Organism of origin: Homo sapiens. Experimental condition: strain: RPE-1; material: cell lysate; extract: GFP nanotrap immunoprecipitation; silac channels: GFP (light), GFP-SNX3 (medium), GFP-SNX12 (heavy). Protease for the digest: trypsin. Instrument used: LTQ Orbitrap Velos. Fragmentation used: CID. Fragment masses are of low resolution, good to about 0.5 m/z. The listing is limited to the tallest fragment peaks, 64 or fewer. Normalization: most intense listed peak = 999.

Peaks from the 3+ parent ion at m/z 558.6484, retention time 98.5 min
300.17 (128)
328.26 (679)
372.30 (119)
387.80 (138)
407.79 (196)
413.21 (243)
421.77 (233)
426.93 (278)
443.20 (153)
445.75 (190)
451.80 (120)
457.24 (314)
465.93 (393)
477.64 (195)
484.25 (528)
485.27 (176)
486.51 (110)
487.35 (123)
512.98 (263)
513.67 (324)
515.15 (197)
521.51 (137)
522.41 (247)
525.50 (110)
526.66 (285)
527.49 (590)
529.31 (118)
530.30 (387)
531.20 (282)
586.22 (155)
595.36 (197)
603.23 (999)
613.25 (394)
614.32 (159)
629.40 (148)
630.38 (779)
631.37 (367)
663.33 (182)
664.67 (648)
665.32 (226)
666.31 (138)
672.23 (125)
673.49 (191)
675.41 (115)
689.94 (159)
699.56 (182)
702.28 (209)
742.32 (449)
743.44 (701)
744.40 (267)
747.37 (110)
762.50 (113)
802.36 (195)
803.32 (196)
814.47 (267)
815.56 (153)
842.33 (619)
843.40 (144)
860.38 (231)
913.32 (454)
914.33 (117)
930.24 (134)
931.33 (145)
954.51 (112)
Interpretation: K[Label:2H(4)]ADVIVLAGTVC[Carbamidomethyl]DFR[Label:13C(6)] (99%)
Modified residues: a SILAC label on K1, carbamidomethylation on C12 and a heavy SILAC label on R15; Calculated mass: 1672.9216 Da; Mass error: +1.1 ppm; Cleavages seen: 9 of 14; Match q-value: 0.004; Organism: Homo sapiens; Measured neutral mass: 1672.923 Da; Stretches of unproven order: K1-V6
Ion assignments: 328.26 -> y2 | 443.20 -> y3 | 603.23 -> y4 | 702.28 -> y5 | 803.32 -> y6 | 860.38 -> y7 | 931.33 -> y8 | 465.93 -> y8²⁺ | 630.38 -> b6 | 743.44 -> b7 | 372.30 -> b7²⁺ | 814.47 -> b8 | 407.79 -> b8²⁺ | 747.37 -> b14²⁺ | 586.22 -> y4-NH3 | 954.51 -> b10-H2O | 631.37 -> b6 M+1 | 744.40 -> b7 M+1 | 815.56 -> b8 M+1